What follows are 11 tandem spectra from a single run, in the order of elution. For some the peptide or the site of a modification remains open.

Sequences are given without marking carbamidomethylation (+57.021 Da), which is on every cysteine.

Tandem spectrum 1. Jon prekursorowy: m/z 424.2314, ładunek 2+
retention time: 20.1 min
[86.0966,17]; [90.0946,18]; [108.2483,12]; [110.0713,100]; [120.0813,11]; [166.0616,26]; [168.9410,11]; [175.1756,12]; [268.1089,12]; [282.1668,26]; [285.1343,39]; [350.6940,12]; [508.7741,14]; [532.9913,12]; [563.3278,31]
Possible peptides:
1. HFGFALR 50%
2. another sequence or form 50%
Fragment matches: 110.0713: immonium H, 285.1343: b2, 563.3278: y5, 282.1668: y5²⁺, 86.0966: immonium L/I, 120.0813: immonium F

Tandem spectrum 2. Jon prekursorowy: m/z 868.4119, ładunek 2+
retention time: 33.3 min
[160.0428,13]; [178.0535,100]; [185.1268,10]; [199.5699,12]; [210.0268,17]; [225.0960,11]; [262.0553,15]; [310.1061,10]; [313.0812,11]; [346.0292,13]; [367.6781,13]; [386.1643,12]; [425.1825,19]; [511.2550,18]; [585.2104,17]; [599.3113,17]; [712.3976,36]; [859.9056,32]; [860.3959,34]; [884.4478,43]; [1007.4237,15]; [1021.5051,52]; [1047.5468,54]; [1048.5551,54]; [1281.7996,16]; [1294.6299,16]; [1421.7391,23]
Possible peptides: no reliable match

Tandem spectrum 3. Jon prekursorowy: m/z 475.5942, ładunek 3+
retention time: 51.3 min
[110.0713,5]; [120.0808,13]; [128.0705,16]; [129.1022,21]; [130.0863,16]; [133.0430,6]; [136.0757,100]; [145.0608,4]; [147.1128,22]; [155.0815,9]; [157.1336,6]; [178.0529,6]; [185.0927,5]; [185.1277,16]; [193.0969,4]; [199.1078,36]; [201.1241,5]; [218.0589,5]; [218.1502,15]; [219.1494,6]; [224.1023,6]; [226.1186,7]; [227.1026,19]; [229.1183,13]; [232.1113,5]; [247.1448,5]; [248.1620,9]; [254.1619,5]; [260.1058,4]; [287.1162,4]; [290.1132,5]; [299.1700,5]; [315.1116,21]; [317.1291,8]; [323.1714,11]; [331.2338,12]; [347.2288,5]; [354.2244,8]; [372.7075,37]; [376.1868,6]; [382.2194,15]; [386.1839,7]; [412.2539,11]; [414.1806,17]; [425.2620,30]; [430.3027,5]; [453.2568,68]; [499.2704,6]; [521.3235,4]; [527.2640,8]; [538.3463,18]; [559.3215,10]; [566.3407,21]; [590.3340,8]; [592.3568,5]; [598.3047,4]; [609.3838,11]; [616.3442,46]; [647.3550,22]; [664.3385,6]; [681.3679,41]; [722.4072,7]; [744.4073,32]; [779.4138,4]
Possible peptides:
1. RPGAALDPGCVLAK 99%
Fragment matches: 453.2568: b5, 681.3679: b7, 372.7075: y7²⁺, 744.4073: y7, 425.2620: a5, 647.3550: y6, 147.1128: y1, 315.1116: PGC internal, 129.1022: y1-H2O, 566.3407: b6, 538.3463: a6, 414.1806: PGCV internal, 130.0863: y1-NH3, 382.2194: b4, 218.1502: y2, 331.2338: y3, 317.1291: GCV internal, 527.2640: PGCVL internal, 590.3340: y5, 354.2244: a4, 226.1186: PGA internal, 133.0430: immonium C(cam), 664.3385: b7-NH3, 254.1619: b2, 430.3027: y4, 201.1241: y2-NH3, 598.3047: PGCVLA internal

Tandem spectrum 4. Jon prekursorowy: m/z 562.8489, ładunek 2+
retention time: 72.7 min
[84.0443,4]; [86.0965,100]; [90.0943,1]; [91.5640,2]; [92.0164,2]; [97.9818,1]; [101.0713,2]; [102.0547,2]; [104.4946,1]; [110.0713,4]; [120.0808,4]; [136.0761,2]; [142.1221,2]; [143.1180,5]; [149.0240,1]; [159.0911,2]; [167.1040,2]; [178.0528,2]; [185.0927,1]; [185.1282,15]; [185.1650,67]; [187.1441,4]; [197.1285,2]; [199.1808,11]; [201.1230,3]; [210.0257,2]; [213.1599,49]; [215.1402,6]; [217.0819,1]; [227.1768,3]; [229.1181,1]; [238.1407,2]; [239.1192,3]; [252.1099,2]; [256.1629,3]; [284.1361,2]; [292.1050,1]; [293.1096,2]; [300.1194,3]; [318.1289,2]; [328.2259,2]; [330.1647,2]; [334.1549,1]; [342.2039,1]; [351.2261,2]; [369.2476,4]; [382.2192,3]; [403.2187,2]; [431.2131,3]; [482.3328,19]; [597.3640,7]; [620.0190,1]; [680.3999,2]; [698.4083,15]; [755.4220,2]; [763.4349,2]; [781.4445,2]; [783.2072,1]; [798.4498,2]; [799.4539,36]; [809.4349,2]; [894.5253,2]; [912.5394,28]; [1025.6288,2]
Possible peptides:
1. VLLRVGQSPR 75%
2. another sequence or form 25%
Fragment matches: 86.0965: immonium L/I, 185.1650: a2, 213.1599: b2, 799.4539: y7, 912.5394: y8, 199.1808: LL-CO internal, 84.0443: immonium Q-NH3, 227.1768: LL internal, 1025.6288: y9, 101.0713: immonium Q, 894.5253: y8-H2O, 781.4445: y7-H2O, 185.0927: SP internal

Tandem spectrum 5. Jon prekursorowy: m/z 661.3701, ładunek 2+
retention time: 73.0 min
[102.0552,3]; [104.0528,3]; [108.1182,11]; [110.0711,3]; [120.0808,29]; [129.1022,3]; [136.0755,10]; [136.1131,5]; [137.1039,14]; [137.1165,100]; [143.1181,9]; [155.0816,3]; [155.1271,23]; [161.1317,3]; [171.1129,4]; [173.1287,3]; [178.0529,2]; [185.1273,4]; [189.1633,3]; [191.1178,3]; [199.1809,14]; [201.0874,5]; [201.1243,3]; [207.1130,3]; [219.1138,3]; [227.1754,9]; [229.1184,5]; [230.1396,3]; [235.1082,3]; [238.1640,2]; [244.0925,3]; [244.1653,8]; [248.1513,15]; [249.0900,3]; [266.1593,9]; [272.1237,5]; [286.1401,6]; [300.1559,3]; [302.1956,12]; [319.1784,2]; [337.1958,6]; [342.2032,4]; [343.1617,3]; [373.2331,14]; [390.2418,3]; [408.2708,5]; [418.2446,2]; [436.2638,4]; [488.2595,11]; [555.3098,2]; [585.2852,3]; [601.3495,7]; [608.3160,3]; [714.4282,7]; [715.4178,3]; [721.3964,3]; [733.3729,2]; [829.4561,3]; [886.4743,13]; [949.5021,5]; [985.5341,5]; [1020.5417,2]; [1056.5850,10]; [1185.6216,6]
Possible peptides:
1. KHVQDVGAPKSR 90%
Fragment matches: 248.1513: b2-H2O, 1056.5850: y10, 266.1593: b2, 714.4282: y7, 110.0711: immonium H, 829.4561: y8, 608.3160: b5, 390.2418: y3, 238.1640: a2

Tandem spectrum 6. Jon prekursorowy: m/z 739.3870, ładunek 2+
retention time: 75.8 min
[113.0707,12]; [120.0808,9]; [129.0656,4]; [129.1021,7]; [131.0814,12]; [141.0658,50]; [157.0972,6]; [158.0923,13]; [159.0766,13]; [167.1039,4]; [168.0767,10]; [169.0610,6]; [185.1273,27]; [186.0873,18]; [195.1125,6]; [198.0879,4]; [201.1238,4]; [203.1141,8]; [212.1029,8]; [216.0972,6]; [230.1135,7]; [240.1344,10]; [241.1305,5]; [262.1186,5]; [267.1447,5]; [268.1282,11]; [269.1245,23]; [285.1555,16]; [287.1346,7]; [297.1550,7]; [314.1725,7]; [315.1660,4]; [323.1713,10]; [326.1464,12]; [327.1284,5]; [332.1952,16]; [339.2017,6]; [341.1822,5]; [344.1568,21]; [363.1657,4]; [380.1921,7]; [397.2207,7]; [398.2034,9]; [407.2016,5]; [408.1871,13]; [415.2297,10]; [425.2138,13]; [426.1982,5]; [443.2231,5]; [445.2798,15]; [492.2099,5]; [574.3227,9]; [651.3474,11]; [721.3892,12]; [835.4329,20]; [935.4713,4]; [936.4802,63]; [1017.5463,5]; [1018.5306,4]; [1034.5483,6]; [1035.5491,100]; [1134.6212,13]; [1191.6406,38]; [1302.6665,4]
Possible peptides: no reliable match

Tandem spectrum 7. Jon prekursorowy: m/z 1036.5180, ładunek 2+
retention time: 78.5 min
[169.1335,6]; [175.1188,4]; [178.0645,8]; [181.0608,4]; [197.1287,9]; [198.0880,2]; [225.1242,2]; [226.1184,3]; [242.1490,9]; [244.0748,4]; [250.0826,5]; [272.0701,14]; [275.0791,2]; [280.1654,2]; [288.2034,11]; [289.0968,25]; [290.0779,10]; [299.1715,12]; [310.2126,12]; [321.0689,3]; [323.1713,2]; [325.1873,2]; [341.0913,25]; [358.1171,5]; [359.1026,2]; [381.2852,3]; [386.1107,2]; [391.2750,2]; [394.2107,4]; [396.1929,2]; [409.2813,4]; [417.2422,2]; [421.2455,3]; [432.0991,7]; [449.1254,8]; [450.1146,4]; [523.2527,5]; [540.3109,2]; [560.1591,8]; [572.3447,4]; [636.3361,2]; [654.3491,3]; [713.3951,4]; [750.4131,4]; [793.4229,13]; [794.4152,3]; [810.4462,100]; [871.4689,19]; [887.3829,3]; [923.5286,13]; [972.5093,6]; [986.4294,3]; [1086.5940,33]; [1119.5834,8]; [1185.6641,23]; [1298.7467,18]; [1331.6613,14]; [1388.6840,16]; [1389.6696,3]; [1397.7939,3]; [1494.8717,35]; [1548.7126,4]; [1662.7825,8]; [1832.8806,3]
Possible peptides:
1. ECCQPVLVYIPPQAELR 99%
Fragment matches: 810.4462: y7, 1494.8717: y13, 1086.5940: y9, 289.0968: CQ internal, 1185.6641: y10, 1298.7467: y11, 272.0701: b2-H2O, 923.5286: y8, 793.4229: y7-NH3, 310.2126: PVL internal, 288.2034: y2, 290.0779: b2, 197.1287: PV internal, 449.1254: CCQ internal, 560.1591: b4-H2O, 432.0991: b3-H2O, 169.1335: PV-CO internal, 523.2527: PPQAE internal, 450.1146: b3, 175.1188: y1, 572.3447: PVLVY internal, 713.3951: y6, 409.2813: PVLV internal, 394.2107: PPQA internal, 226.1184: QP internal, 887.3829: b7, 321.0689: CC internal, 986.4294: b8, 636.3361: PPQAEL internal, 323.1713: PPQ internal, 325.1873: QPV internal, 417.2422: y3

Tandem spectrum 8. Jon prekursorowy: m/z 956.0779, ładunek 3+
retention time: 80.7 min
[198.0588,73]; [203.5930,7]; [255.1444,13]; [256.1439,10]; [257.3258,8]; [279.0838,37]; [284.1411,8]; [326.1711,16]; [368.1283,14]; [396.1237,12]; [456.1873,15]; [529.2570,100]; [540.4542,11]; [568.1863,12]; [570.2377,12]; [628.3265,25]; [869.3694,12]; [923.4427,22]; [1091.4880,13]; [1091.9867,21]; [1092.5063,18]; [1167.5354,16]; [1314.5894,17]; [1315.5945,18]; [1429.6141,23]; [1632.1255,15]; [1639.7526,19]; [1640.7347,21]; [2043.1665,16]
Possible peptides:
1. MM[+15.9949]YGVSPWGDSPIDFEDSAHVPCPR 45%
2. M[+15.9949]MYGVSPWGDSPIDFEDSAHVPCPR 40%
Fragment matches (first sequence): 529.2570: y4, 279.0838: b2, 628.3265: y5, 1429.6141: y12, 923.4427: y8, 1091.9867: y19²⁺ isotope, 1639.7526: y14, 1315.5945: y11 isotope, 1314.5894: y11, 1167.5354: y10, 326.1711: PID internal, 456.1873: PWGD internal, 368.1283: M[+15.9949]YG internal, 1091.4880: y19²⁺, 255.1444: y2-NH3, 256.1439: PW-CO internal, 284.1411: PW internal

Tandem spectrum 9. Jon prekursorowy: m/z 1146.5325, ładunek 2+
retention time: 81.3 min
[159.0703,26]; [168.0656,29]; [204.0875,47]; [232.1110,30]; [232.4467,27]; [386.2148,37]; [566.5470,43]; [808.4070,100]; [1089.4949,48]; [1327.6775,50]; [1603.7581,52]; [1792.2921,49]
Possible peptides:
1. DNTCVVEFQFMLPTSHPNR 60%
2. another sequence or form 40%
Fragment matches: 808.4070: y7, 1603.7581: y13, 1327.6775: y11, 386.2148: y3

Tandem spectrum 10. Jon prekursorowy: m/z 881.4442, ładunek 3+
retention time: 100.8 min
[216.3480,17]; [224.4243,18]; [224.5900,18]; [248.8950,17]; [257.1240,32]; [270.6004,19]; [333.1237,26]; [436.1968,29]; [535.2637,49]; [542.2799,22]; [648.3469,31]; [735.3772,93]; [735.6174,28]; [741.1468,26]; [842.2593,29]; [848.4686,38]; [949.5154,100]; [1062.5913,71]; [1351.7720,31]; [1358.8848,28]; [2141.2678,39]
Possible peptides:
1. GSGMIAGESSLAYNEIITISLVTCR 90%
Fragment matches: 949.5154: y8, 735.3772: y6, 1062.5913: y9, 535.2637: y4, 848.4686: y7, 648.3469: y5, 436.1968: y3, 333.1237: b4

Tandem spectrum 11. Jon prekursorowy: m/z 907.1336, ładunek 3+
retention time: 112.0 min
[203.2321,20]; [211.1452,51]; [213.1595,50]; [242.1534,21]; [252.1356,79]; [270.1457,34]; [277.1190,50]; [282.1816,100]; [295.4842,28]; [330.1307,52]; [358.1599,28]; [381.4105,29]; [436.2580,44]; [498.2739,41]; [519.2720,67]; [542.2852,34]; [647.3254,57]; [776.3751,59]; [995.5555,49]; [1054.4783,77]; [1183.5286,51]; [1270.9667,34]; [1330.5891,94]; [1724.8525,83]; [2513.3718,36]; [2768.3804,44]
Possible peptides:
1. IVEEAPATIAPLAIFEFMEQCAIR 90%
Fragment matches: 282.1816: IAP internal, 1330.5891: y10, 1724.8525: y14, 252.1356: PAT-H2O internal, 1054.4783: y8, 519.2720: y4, 776.3751: y6, 647.3254: y5, 330.1307: EEA internal, 1183.5286: y9, 211.1452: PL internal, 277.1190: FE internal, 213.1595: b2, 995.5555: b10, 542.2852: b5, 270.1457: PAT internal, 358.1599: VEE internal

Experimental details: Material from Homo sapiens was analysed. The study identifies proteins bound to the translation initiation factor eIF4A1 in HEK293 cells. Lysates from unlabelled naive cells and heavy-labelled cells expressing SBP-tagged eIF4A1 were subjected to streptavidin pulldown and pooled for a single SILAC LC-MS/MS analysis. The sample: strain: HEK293; material: cells; extract: streptavidin pulldown; silac mix: light naive cells vs heavy SBP-tagged eIF4A1-expressing cells. The peptides result from digestion with trypsin. For these measurements the instrument was Q Exactive.